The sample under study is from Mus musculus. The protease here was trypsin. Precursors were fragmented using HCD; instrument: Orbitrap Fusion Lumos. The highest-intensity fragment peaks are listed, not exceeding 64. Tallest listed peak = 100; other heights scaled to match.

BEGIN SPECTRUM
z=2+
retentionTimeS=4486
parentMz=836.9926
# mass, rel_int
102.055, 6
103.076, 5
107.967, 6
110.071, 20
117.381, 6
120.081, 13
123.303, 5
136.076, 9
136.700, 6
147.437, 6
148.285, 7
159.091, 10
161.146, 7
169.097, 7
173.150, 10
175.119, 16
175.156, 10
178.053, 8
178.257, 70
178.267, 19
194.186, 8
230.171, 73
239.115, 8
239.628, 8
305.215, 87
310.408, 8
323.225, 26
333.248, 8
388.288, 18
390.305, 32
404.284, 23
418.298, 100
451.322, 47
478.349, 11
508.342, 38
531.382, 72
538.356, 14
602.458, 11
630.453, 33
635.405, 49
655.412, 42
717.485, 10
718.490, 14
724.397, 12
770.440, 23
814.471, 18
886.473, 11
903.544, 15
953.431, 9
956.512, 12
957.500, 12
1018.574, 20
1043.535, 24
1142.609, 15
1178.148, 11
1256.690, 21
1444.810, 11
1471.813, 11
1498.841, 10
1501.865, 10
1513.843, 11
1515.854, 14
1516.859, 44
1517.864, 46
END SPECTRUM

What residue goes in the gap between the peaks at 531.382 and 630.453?
They sit 99.071 apart, and that matches valine (V) (residue mass 99.068).

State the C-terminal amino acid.
Lysine (K)

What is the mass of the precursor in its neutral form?
That works out to 1671.971 Da: (m/z − 1.00728) × 2.

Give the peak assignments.
451.322: y1, 508.342: y2, 655.412: y3, 770.440: y4, 956.512: y6, 1043.535: y7, 1142.609: y8, 418.298: b1, 531.382: b2, 630.453: b3, 717.485: b4, 903.544: b6, 1018.574: b7, 390.305: a1, 602.458: a3, 120.081: imm F, 305.215: tag ion

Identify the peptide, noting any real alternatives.
(tmtpro)-LLVSADDFGK(tmtpro)
Assignment confidence: 99%

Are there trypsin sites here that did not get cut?
No.

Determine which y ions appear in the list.
y1, y2, y3, y4, y6, y7 and y8.

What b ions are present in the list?
b1, b2, b3, b4, b6 and b7.

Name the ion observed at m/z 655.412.
It is y3 at m/z 655.412: the last 3 residues (FGK), charge 1+.